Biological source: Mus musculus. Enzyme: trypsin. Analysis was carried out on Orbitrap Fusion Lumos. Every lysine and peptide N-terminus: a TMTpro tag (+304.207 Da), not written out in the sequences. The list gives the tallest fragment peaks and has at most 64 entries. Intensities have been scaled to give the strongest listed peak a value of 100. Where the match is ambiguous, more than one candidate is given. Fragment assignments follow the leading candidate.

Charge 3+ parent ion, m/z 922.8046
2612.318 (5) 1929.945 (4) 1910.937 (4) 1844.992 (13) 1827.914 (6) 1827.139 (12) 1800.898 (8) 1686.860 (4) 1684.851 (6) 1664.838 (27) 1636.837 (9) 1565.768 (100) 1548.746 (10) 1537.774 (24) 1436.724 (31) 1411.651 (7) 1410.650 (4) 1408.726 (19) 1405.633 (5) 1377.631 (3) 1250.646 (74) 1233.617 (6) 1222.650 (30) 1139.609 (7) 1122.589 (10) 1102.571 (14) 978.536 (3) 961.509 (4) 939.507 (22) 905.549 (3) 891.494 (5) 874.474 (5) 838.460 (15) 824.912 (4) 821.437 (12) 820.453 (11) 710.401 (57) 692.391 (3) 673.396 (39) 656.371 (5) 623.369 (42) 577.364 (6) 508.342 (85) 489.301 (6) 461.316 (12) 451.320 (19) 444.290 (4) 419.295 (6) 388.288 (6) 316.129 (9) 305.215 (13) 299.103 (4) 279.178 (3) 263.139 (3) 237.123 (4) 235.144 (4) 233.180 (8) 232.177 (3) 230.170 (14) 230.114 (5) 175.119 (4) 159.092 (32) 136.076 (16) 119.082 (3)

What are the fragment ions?
451.320 y1 +K, 508.342 y2 +G, 623.369 y3 +N(deam), 710.401 y4 +S, 838.460 y5 +Q, 939.507 y6 +T, 1102.571 y7 +Y, 461.316 b1 +R, 673.396 b3 +PD, 891.494 b5 +FA, 978.536 b6 +S, 1122.589 b8 +SG, 1250.646 b9 +Q, 1436.724 b10 +W, 1565.768 b11 +E, 1664.838 b12 +V, 1827.914 b13 +Y, 692.391 y4-H2O, 821.437 y5-NH3, 656.371 b3-NH3, 874.474 b5-NH3, 961.509 b6-NH3, 1233.617 b9-NH3, 1548.746 b11-NH3, 1910.937 b14-H2O, 1222.650 a9, 1408.726 a10, 1537.774 a11, 1636.837 a12, 230.114 TQ internal, 235.144 VY-CO internal, 263.139 VY internal, 316.129 WE internal, 136.076 imm Y, 159.092 imm W, 305.215 whole tag

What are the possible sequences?
RPDFASSGQWEVYTQSN(deam)GK (confidence 99%)

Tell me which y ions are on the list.
y1, y2, y3, y4, y5, y6 and y7.